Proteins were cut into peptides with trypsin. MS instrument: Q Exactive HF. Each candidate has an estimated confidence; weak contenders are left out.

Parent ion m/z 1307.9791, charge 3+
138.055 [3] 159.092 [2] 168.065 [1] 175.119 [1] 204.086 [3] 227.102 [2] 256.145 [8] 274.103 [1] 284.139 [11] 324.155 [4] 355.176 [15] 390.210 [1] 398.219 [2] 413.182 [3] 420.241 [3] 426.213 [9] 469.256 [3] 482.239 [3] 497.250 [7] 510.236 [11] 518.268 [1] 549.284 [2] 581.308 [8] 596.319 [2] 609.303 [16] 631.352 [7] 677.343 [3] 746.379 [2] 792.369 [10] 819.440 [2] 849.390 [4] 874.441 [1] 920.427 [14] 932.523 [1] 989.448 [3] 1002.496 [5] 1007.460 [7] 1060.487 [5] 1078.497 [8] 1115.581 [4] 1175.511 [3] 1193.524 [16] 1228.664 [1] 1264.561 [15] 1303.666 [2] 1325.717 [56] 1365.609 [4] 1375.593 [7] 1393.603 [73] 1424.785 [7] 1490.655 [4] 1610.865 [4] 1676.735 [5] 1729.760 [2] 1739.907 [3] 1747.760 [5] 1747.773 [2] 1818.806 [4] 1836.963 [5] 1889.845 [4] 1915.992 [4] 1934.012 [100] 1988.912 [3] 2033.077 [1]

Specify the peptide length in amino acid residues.
It has 33 residues.

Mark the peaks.
1934.012: y16+, 1393.603: b11+, 1325.717: y11+, 609.303: internal-PPEWV, 1193.524: b9+, 355.176: internal-PWA, 1264.561: b10+, 920.427: b6+, 510.236: internal-PPEW, 284.139: internal-PW, 792.369: b4+, 426.213: internal-PWAA, 256.145: internal-PW-CO, 1078.497: b8+, 1424.785: y12+, 631.352: y5+, 1007.460: b7+, 497.250: internal-PWAAA, 1375.593: b11-H2O+, 1060.487: b8-H2O+, 1002.496: y8+, 1676.735: b13+, 1836.963: y15+, 1915.992: y16-H2O+, 1115.581: y9+, 1818.806: b15+, 1889.845: b16+, 849.390: b5+, 1365.609: a11+, 1610.865: y13+, 324.155: internal-PPE, 1490.655: b12+, 677.343: b3+, 989.448: b7-H2O+, 413.182: internal-EPW, 1988.912: b17+, 1739.907: y14+, 1175.511: b9-H2O+, 420.241: b1+, 227.102: internal-EP, 1747.773: b14+, 596.319: internal-PWAAAV, 159.092: imm W, 746.379: y6+, 549.284: b2+, 1729.760: b14-H2O+, 390.210: y3+, 518.268: y4+, 175.119: y1+, 274.103: internal-SAD, 874.441: y7+, 2033.077: y17+, 1228.664: y10+

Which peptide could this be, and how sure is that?
#1 [+304.2071]-DEQDGASADAEPWAAAVPPEWVPIIQQDIQSQR (prob. 0.99)

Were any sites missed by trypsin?
No missed sites.